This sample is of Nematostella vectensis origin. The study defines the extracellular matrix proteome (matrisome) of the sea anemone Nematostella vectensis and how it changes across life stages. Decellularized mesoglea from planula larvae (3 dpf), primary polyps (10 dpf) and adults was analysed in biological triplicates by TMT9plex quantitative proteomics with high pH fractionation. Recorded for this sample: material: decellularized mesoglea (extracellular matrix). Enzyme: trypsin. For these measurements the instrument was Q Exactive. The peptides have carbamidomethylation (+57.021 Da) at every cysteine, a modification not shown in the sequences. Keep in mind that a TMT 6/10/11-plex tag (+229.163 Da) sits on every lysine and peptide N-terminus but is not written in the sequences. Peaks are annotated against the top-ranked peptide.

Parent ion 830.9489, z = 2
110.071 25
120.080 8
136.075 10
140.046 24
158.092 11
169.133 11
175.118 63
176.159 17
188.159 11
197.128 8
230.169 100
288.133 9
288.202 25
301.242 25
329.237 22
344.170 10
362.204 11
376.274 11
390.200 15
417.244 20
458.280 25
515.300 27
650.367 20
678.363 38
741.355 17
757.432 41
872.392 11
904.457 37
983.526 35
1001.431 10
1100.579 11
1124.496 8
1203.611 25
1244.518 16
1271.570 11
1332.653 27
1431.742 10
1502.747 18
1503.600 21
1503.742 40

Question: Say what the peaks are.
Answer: y1 +R at 175.118; y6 at 757.432; y8 +PE at 983.526; y10 +GY at 1203.611; y11 +E at 1332.653; b1 +V at 329.237; b2 +E at 458.280; b3 +G at 515.300; b4 +Y at 678.363; b6 +PE at 904.457; b8 +PV at 1100.579; y1-NH3 at 158.092; y2-NH3 at 344.170; a1 at 301.242; a4 at 650.367; PV-CO internal at 169.133; PV internal at 197.128; TW internal at 288.133; imm Y at 136.075; intact tag at 230.169

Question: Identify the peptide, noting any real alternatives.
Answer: VEGYPEPVVTWR (confidence 99%)

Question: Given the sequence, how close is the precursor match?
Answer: The mass error is +0.5 ppm, as the calculated m/z is 830.9484.

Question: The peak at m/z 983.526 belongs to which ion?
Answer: At m/z 983.526: y8, corresponding to the last 8 residues (PEPVVTWR), charge 1+.